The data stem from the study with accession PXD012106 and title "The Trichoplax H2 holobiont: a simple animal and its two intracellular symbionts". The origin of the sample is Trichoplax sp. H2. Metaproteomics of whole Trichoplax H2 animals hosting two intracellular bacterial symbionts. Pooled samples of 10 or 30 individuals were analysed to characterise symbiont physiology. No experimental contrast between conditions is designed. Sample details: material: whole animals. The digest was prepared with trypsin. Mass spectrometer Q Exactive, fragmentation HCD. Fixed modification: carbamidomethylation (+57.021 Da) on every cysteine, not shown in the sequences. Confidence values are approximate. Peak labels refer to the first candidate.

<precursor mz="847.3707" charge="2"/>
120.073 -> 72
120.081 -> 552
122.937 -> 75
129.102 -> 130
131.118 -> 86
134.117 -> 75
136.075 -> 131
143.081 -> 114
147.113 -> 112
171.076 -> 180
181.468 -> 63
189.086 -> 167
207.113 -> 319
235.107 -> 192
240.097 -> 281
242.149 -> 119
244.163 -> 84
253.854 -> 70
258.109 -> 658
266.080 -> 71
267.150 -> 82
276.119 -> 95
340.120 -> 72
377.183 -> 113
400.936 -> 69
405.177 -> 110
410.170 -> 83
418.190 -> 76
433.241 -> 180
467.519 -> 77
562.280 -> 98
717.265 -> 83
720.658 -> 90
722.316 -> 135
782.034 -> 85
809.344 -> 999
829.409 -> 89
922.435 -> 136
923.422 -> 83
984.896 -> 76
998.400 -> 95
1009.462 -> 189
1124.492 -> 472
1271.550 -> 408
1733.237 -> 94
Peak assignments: y_1 (147.113); y_4 (433.241); y_5 (562.280); y_6 (722.316); y_7 (809.344); y_7++ (405.177); y_8 (922.435); y_9 (1009.462); y_10 (1124.492); y_11 (1271.550); b_2 (189.086); b_3 (276.119); y_1-H2O (129.102); b_2-H2O (171.076); b_3-H2O (258.109); internal-SF-CO (207.113); internal-SF (235.107); internal-FFD (410.170); Imm-F (120.081)
Best candidate: STSFFDSISCEANTK (confidence 99%)
Mods: only the fixed ones
Formula: C71H108N18O28S
Error: -1.9 ppm
Matched intensity: 68%
Bond coverage: 11 of 14
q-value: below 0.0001
Protein match: FFD box profile domain-containing protein (TRIADDRAFT_64222, B3S6N3)
Measured neutral mass: 1692.727 Da
Order not fixed by the main ion series: S1-T2, A12-T14